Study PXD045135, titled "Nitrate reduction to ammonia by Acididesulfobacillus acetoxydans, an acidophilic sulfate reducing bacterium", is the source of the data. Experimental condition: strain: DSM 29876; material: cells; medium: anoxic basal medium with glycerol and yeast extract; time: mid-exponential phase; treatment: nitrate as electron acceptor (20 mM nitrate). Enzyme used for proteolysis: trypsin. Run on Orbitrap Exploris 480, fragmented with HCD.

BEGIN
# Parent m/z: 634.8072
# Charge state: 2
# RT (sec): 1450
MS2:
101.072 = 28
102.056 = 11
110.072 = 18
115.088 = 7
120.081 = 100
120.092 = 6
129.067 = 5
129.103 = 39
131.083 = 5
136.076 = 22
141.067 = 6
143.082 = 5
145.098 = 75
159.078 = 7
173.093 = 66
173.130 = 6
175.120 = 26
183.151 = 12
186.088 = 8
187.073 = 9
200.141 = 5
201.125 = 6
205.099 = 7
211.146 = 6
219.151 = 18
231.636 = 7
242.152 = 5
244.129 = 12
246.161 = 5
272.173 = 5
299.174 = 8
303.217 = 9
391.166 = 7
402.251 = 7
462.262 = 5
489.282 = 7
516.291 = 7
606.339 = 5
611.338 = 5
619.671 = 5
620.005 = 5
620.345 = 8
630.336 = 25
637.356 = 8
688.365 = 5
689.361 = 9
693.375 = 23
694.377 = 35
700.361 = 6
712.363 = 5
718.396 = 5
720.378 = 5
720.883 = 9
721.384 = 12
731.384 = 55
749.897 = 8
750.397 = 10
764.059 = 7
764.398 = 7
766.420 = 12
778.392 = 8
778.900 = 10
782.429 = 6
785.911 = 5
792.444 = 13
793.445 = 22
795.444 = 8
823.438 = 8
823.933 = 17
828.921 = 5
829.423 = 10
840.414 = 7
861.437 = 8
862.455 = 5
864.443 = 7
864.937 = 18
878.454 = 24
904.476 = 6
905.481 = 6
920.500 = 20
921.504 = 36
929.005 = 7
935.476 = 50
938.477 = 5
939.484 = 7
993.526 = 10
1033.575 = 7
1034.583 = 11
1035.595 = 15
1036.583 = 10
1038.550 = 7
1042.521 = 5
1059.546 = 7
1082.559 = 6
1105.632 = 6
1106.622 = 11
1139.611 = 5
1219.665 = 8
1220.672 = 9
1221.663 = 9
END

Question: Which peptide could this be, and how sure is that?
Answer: ADFGFTNNGGLR (confidence 99%)

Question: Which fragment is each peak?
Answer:
| m/z | ion |
|---|---|
| 120.081 | immonium F |
| 159.078 | a(2) |
| 175.120 | y(1) |
| 187.073 | b(2) |
| 391.166 | b(4) |
| 402.251 | y(4) |
| 516.291 | y(5) |
| 630.336 | y(6) |
| 731.384 | y(7) |
| 878.454 | y(8) |
| 935.476 | y(9) |
Looks chimeric with: TAATDGYNAIQVGFGEKR (3+, m/z 633.32): b(2) 173.093, b(3) 244.129, y(2) 303.217, y(4) 489.282, y(6) 693.375, y(7) 792.444, y(8) 920.500